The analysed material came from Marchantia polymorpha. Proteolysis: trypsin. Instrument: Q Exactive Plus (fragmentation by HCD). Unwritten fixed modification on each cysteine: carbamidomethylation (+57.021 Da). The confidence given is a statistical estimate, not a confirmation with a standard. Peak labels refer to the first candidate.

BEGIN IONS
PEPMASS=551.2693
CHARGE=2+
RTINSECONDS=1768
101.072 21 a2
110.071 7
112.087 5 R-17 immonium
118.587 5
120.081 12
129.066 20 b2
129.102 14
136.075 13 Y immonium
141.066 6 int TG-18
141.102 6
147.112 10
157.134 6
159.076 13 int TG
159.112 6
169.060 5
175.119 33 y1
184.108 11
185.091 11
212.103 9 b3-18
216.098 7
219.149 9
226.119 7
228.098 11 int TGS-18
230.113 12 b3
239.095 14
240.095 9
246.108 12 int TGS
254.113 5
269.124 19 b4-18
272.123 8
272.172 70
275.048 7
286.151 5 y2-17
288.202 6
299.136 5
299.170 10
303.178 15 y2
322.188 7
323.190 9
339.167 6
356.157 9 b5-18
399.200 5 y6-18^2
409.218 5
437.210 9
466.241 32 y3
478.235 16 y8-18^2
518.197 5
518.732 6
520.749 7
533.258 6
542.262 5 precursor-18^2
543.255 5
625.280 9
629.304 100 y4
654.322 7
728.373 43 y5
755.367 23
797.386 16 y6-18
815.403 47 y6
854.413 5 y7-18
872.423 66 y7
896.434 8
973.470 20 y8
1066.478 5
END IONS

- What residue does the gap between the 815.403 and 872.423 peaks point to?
  It works out to 57.020, which fits glycine (G) (residue mass 57.021).

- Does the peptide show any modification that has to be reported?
  Negative.

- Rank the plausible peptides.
  - GATGSVYYQR (confident)

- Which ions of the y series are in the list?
  y1, y2, y3, y4, y5, y6, y7 and y8.

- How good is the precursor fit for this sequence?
  Computed m/z 551.2698, giving -0.9 ppm error.

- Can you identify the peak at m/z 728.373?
  The annotation at m/z 728.373 is y5, which stands for the last 5 residues (VYYQR), charge 1+.